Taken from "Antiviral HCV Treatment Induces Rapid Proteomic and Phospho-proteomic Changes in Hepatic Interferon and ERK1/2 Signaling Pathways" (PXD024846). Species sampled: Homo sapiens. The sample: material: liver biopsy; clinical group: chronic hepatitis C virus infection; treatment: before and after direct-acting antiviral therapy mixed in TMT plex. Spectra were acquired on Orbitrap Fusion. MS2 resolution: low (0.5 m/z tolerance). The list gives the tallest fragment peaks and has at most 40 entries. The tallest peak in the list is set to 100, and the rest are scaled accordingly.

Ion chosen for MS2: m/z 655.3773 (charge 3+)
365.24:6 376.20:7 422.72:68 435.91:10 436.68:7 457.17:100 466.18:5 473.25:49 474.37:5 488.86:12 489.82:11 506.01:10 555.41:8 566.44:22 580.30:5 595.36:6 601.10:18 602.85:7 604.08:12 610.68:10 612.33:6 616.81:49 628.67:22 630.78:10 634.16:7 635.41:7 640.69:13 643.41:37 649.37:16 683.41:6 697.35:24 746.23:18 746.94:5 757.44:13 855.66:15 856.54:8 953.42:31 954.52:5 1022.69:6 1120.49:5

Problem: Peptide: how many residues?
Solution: 12 residues.

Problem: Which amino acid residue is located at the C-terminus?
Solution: The residue is lysine (K).

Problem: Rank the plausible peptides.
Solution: {"(+229.16)-AK(+229.16)ADS(+79.97)PVNGLPK(+229.16)": 0.99}

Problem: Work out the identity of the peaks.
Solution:
ion	m/z
b5-H3PO4++	457.17
b4++	422.72
y2	473.25
y4	643.41
y7	953.42
b10-H3PO4++	697.35
b10++ or b11-H3PO4++	746.23
parent-H2O+++	649.37
y5	757.44
b6-H3PO4++	506.01
y1	376.20
b8-H3PO4++	612.33
b3++	365.24
b7-H2O++	595.36
y8-H3PO4	1022.69
y7 iso1	954.52
y8	1120.49
y2 iso1	474.37

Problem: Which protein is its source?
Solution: Cyclin-L2 (CCNL2, Q96S94), residues 365 to 376.

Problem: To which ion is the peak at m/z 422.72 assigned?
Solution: Peak at m/z 422.72, assigned b4++: the first 4 residues (AKAD), charge 2+.

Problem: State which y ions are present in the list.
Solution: y1, y2, y4, y5, y7 and y8.

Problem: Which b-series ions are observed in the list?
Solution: b3 and b4.